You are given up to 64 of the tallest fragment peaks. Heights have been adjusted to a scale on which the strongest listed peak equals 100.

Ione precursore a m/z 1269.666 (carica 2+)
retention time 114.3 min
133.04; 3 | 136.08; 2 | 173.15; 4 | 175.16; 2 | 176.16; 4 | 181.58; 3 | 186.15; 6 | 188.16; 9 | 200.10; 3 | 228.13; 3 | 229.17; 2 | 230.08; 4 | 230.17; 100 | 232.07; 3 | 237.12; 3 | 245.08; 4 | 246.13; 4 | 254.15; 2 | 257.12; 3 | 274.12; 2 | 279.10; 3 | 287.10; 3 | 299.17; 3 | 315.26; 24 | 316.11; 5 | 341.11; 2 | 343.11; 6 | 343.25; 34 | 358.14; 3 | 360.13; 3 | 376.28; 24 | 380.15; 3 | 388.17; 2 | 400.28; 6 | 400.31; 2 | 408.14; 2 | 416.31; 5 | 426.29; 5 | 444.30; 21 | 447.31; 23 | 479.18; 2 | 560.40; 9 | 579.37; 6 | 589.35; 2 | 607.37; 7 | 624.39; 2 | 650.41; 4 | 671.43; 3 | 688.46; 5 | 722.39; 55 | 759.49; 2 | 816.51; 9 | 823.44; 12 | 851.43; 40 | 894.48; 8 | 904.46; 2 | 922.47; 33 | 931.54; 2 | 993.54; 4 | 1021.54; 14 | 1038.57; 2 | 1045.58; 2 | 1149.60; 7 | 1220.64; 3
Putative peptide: (tmt)-LTYDEAVQAC(cam)LNDGAQIAK(tmt)
Chance of being right: 0.99
Mods: a TMT 6/10/11-plex tag on the N-terminus, carbamidomethylation on C10 and a TMT 6/10/11-plex tag on K19 | Chemical formula: C104[13C]8H182N26[15N]2O36S | Monoisotopic mass: 2537.3201 Da | Share of listed intensity explained: 90% | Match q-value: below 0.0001 | From protein: Hyaluronan and proteoglycan link protein 1 (Hapln1, Q9QUP5) | Location: 272-290 | Measured neutral mass: 2537.317 Da | Order not fixed by the main ion series: C10-L11
Explained peaks: 133.04 [imm. C(cam)] | 136.08 [imm. Y] | 200.10 [int(QA)] | 228.13 [int(VQ)] | 230.08 [int(ND)] | 230.17 [cleaved tag] | 232.07 [int(AC(cam))] | 245.08 [int(DE)] | 246.13 [int(C(cam)L-CO)] | 257.12 [int(GAQ)] | 274.12 [int(C(cam)L)] | 279.10 [int(YD)] | 287.10 [int(NDG)] | 299.17 [int(AVQ)] | 315.26 [a1] | 316.11 [int(DEA)] | 343.25 [b1] | 358.14 [int(NDGA)] | 360.13 [int(QAC(cam))] | 376.28 [y1] | 380.15 [int(TYD)] | 388.17 [int(C(cam)LN)] | 408.14 [int(YDE)] | 416.31 [a2] | 426.29 [b2-H2O] | 444.30 [b2] | 447.31 [y2] | 479.18 [int(YDEA)] | 560.40 [y3] | 579.37 [a3] | 589.35 [b3-H2O] | 607.37 [b3] | 671.43 [y4-NH3] | 688.46 [y4] | 722.39 [b4] | 759.49 [y5] | 816.51 [y6] | 823.44 [a5] | 851.43 [b5] | 894.48 [a6] | 904.46 [b6-H2O] | 922.47 [b6] | 931.54 [y7] | 993.54 [a7] | 1021.54 [b7] | 1045.58 [y8] | 1149.60 [b8] | 1220.64 [b9]

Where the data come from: Species of origin: Mus musculus. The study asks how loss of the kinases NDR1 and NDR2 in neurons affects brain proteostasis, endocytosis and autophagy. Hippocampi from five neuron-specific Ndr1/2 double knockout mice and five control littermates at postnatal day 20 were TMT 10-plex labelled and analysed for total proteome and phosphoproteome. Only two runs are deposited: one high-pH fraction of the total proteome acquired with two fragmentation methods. Sample conditions: strain: C57BL/6J background; material: hippocampus; time: postnatal day 20; extract: total proteome (phospho-enrichment flow-through), high-pH reversed-phase fraction; tmt mix: 5 control and 5 Ndr1/2 double knockout hippocampi; fraction: high-pH fraction 4. Proteolysis: trypsin. How were the spectra acquired? On Orbitrap Eclipse, using HCD.